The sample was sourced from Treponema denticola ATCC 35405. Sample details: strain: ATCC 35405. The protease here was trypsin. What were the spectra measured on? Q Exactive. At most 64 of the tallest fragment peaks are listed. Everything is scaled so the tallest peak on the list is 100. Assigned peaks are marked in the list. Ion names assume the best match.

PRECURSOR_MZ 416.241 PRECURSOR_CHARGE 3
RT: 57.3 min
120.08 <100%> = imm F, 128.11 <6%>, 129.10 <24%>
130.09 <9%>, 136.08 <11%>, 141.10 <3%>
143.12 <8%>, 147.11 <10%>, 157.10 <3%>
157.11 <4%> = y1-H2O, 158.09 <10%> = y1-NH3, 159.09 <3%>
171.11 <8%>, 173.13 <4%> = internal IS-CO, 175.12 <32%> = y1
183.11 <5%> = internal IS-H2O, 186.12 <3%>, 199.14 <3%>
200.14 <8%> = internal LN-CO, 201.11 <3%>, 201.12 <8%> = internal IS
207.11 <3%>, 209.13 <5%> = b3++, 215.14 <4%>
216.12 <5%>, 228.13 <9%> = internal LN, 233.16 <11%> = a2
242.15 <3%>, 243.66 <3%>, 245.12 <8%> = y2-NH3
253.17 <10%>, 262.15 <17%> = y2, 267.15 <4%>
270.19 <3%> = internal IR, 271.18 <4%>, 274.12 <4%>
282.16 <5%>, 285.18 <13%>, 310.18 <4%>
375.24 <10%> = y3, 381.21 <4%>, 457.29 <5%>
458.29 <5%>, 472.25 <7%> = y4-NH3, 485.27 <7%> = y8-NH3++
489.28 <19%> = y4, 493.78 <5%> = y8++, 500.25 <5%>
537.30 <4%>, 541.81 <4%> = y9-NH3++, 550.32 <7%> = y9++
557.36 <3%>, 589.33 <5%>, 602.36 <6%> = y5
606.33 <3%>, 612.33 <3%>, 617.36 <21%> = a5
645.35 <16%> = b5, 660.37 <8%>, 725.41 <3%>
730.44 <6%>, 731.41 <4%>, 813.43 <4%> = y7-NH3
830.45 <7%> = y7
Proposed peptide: FIRPMLNISR [0.99]
Mods: none; Formula: C56H95N17O13S; Calculated mass: 1245.7016 Da; Matched intensity: 61%; Cleavages seen: 8 of 9; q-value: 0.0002; From protein: tRNA(Ile)-lysidine synthase (tilS, Q73N15); Residues: 173-182; Observed mass: 1245.701 Da